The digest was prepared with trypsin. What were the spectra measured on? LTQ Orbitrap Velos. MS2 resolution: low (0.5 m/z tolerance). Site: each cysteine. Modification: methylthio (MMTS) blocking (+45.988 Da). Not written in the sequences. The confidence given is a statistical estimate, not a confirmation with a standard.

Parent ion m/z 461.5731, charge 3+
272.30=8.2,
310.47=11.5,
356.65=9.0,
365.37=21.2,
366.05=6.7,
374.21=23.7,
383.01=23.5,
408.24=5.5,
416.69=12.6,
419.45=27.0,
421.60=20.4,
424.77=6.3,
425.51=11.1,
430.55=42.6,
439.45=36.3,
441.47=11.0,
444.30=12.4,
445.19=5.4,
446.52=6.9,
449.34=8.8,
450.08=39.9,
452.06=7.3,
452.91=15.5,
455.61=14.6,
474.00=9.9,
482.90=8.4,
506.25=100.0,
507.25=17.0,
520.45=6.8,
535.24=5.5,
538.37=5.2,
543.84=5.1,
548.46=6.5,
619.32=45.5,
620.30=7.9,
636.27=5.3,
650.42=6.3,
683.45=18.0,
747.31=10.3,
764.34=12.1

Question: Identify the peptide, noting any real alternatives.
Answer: QKYDTQISFPR - very strong

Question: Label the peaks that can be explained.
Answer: y2 272.30 | y4 506.25 | y5 619.32 | y6 747.31 | y7 2+ 424.77 | b4 535.24 | b5 636.27 | b6 764.34 | b6 2+ 383.01 | b7 2+ 439.45 | b8 2+ 482.90 | y6-H2O 2+ 365.37 | precursor-H2O 3+ 455.61 | y5 iso1 620.30